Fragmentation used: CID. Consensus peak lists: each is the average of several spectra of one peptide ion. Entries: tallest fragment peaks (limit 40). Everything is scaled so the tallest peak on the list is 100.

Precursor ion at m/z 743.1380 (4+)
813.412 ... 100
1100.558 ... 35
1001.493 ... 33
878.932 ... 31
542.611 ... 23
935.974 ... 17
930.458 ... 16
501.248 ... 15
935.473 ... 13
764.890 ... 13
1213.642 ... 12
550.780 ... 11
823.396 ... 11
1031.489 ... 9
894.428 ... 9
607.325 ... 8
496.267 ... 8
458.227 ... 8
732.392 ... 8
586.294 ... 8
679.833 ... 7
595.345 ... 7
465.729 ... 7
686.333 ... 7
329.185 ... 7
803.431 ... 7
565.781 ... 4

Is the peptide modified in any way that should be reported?
Modifications to report: none.

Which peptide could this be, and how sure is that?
{"RPLLDYGDAVIMPGLIDVHAHLDEPGR": "99%"}

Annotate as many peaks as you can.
{"329.19": "y3", "458.23": "y4", "686.33": "y6", "823.40": "y7", "894.43": "y8", "1031.49": "y9", "565.78": "y10^2", "679.83": "y12^2", "764.89": "y14^2", "813.41": "y15^2", "542.61": "y15^3", "878.93": "y16^2", "586.29": "y16^3", "935.47": "y17^2", "595.35": "b5", "930.46": "b8", "465.73": "b8^2", "1001.49": "b9", "501.25": "b9^2", "1100.56": "b10", "550.78": "b10^2", "1213.64": "b11", "607.33": "b11^2", "496.27": "internal PGLID", "935.97": "y17^2 13C"}

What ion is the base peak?
Assignment for m/z 813.412: y15^2, i.e. the last 15 residues (PGLIDVHAHLDEPGR), charge 2+.